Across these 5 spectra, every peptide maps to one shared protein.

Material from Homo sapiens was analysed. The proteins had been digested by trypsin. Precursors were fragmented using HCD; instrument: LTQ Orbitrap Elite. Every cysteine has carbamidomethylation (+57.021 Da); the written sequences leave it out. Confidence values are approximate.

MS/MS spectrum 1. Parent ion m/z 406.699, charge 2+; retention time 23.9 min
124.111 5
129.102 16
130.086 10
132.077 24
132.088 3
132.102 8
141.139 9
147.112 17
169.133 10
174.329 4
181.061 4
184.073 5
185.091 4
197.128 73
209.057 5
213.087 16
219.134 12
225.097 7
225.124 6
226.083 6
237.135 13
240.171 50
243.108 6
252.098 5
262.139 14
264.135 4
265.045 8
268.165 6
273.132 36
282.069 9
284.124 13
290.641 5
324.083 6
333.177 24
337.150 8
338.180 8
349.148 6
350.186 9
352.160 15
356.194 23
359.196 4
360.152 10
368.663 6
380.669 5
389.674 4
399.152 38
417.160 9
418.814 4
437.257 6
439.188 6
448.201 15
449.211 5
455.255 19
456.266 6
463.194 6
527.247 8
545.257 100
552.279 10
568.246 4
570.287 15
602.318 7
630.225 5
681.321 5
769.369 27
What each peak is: y1 = 132.102, y2 = 219.134, b2-H2O = 225.097, b2-NH3 = 226.083, b2 = 243.108, y3-H2O = 338.180, y3 = 356.194, b4-H2O = 439.188, y5-H2O = 552.279, y5 = 570.287, y6-NH3 = 681.321
First choice: NQDVHSI, 98%

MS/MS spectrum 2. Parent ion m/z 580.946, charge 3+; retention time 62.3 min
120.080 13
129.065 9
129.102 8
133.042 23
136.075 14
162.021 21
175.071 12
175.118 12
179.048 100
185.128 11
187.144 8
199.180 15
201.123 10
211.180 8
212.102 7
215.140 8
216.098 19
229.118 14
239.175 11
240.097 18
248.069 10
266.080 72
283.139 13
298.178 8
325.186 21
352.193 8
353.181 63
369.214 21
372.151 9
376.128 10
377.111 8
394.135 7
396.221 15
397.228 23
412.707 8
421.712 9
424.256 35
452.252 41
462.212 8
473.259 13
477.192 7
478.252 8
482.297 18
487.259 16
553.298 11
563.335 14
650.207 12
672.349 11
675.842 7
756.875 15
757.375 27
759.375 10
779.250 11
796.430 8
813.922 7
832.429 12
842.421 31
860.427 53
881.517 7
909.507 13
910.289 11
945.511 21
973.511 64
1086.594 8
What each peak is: immonium C(cam) = 133.042, y1 = 179.048, y2-H2O = 248.069, y2 = 266.080, PLS internal = 298.178, y3-H2O = 376.128, y3-NH3 = 377.111, y3 = 394.135, b8-H2O++ = 421.712, b4 = 462.212, b9-H2O++ = 478.252, b9++ = 487.259, b6 = 672.349, b7 = 759.375, b8-CH4SO = 796.430, a8 = 832.429, b8 = 860.427, b9-CH4SO = 909.507, a9 = 945.511, b9 = 973.511, b10 = 1086.594
First choice: GM[Oxidation]TRPLSTLISSSQSC, 98%

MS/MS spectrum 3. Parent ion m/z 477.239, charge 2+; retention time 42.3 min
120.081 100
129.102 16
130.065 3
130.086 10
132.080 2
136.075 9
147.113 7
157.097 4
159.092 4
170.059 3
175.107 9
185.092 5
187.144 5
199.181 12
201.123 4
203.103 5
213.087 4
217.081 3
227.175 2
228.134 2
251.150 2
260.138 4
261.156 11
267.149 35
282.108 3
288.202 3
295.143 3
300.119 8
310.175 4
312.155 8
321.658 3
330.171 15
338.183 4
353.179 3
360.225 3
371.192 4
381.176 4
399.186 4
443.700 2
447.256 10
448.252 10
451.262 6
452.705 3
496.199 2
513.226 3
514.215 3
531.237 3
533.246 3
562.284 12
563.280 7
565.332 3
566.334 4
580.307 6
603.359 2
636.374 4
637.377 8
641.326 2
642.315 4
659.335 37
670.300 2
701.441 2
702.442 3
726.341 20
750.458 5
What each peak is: immonium F = 120.081, y1-H2O = 129.102, y1-NH3 = 130.086, y1 = 147.113, PD-CO internal = 185.092, PD internal = 213.087, y2 = 261.156, a2 = 267.149, PDS-H2O internal = 282.108, b2 = 295.143, PDS internal = 300.119, y6-NH3++ = 321.658, y6++ = 330.171, y3 = 360.225, PDSV internal = 399.186, y4 = 447.256, y5 = 562.284, y6-H2O = 641.326, y6-NH3 = 642.315, y6 = 659.335
First choice: FFPDSVNK, 99%

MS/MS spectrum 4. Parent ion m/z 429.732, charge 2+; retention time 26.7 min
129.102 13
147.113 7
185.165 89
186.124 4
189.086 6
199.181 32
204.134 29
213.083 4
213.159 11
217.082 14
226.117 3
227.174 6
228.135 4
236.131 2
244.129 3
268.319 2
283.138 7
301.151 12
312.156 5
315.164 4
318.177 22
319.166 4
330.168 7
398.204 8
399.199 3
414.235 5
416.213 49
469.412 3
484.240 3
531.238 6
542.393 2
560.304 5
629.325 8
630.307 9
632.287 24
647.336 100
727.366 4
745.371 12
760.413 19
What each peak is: y1-H2O = 129.102, y1 = 147.113, y2-H2O = 186.124, a2 = 199.181, y2 = 204.134, b2 = 227.174, y3-H2O = 301.151, LTD-H2O internal = 312.156, y3 = 319.166, LTD internal = 330.168, y4-H2O = 398.204, y4 = 416.213, y5 = 531.238, y6 = 632.287, y7-H2O = 727.366, y7 = 745.371
First choice: ILTDPDGK, 99%

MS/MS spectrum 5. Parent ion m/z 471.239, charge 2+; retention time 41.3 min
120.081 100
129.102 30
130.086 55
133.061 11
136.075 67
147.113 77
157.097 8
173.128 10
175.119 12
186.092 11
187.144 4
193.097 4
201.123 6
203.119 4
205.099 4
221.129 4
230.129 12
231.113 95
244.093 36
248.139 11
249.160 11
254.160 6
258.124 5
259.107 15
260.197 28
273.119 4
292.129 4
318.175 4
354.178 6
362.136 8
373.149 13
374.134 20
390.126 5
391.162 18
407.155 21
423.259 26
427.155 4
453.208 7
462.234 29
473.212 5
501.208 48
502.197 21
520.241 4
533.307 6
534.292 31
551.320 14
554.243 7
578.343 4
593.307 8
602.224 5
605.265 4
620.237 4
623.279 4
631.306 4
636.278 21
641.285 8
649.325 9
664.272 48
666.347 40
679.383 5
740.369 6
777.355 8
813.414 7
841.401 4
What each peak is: immonium F = 120.081, y1-H2O = 129.102, y1-NH3 = 130.086, immonium Y = 136.075, y1 = 147.113, DQ internal = 244.093, a2 = 248.139, b2-H2O = 258.124, b2-NH3 = 259.107, y2 = 260.197, QY internal = 292.129, b3-H2O = 373.149, b3-NH3 = 374.134, b3 = 391.162, DQY internal = 407.155, y3 = 423.259, precursor-H2O++ = 462.234, b4-H2O = 501.208, b4-NH3 = 502.197, DQYI internal = 520.241, y4-H2O = 533.307, y4-NH3 = 534.292, y4 = 551.320, y5-NH3 = 649.325, b5-H2O = 664.272, y5 = 666.347, b6-H2O = 777.355, y6 = 813.414
First choice: QFDQYIK, 99%

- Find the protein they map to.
  Apolipoprotein B-100 (APOB, P04114).